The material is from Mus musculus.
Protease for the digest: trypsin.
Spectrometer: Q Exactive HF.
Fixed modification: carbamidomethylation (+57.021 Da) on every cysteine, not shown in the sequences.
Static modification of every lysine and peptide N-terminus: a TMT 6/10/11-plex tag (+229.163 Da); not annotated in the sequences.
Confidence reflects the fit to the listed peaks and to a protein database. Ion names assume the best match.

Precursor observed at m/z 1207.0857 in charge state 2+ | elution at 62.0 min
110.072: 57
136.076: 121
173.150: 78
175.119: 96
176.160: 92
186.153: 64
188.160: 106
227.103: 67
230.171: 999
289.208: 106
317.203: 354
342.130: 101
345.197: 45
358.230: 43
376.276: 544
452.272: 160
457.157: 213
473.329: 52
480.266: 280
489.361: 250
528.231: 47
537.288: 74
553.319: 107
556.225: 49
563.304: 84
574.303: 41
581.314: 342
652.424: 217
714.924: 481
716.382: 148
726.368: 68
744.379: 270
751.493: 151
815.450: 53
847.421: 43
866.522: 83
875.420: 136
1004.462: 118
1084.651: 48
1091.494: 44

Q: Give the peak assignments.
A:
m/z 376.28: y1
m/z 489.36: y2
m/z 652.42: y3
m/z 751.49: y4
m/z 866.52: y5
m/z 317.20: b1
m/z 480.27: b2
m/z 581.31: b3
m/z 744.38: b4
m/z 875.42: b5
m/z 1004.46: b6
m/z 1091.49: b7
m/z 563.30: b3-H2O
m/z 726.37: b4-H2O
m/z 289.21: a1
m/z 452.27: a2
m/z 553.32: a3
m/z 716.38: a4
m/z 847.42: a5
m/z 227.10: internal PE
m/z 342.13: internal DPE
m/z 457.16: internal DPED
m/z 556.23: internal PEDDV
m/z 136.08: imm(Y)
m/z 230.17: tag ion

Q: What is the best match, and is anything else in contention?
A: SYTYMESDPEDDVYLK (prob. 0.99)

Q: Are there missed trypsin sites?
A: No.

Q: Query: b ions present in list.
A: b1, b2, b3, b4, b5, b6 and b7.

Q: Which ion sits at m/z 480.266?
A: mz=480.266; ion=b2; description=the first 2 residues (SY), charge 1+